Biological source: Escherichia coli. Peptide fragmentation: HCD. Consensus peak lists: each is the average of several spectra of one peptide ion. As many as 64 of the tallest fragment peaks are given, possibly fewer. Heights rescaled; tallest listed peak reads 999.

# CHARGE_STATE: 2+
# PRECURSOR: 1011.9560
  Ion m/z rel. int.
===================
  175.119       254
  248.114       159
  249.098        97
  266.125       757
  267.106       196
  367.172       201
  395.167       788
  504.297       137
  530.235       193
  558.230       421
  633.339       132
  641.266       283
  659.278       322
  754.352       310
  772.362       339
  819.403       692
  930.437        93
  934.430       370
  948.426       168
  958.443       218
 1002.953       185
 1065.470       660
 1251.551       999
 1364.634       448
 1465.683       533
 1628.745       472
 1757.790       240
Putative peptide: AGHEYTLWMDGEEVMVR
Posterior probability: 99%
Modified residues: none
Chemical formula: C88H131N23O28S2
Calculated mass: 2021.8975 Da
Bonds covered: 11 of 16
Protein match: UPF0231 protein YacL (yacL, P0A8E5)
Position in protein: 59-75
Species: Escherichia coli
Residues whose order the peaks leave open: A1-H3, G11-E12, V14-V16
What each peak is:
ion	m/z
y(10)	1251.551
b(4)	395.167
b(3)	266.125
y(7)	819.403
y(9)	1065.470
y(12)	1465.683
y(13)	1628.745
y(11)	1364.634
b(5)	558.230
y(8)	934.430
b(7)	772.362
b(6)	659.278
b(7)-H2O	754.352
b(6)-H2O	641.266
y(1)	175.119
y(14)	1757.790
b(8)	958.443
a(4)	367.172
internal-HE	267.106
a(5)	530.235
parent-H2O++	1002.953
b(3)-H2O	248.114
y(4)	504.297
y(5)	633.339
internal-HE-H2O	249.098
a(8)	930.437